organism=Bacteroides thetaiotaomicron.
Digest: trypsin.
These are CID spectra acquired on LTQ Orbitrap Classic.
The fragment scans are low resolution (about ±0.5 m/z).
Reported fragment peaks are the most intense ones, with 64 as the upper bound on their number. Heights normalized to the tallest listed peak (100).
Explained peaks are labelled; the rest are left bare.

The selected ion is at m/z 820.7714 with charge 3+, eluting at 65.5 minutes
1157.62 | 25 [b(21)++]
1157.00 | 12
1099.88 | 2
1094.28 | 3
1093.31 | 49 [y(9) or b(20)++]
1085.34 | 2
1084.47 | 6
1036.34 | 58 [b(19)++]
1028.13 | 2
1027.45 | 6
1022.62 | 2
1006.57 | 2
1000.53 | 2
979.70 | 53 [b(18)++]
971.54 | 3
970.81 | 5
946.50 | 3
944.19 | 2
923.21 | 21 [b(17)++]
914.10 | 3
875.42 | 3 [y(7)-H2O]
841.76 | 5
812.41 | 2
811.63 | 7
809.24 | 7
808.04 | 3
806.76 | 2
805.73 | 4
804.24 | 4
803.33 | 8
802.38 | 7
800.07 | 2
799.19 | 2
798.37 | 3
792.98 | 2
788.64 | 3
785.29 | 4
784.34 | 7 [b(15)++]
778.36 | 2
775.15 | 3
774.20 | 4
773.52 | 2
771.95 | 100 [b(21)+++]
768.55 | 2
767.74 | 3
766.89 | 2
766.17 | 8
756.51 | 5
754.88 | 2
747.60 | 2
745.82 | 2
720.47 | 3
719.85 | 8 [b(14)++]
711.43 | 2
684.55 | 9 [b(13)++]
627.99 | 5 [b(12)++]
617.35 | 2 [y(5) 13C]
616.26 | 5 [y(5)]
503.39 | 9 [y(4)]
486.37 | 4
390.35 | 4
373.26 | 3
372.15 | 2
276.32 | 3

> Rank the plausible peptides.
  LLNADKQEITGALAENYILNKE (prob. 99%)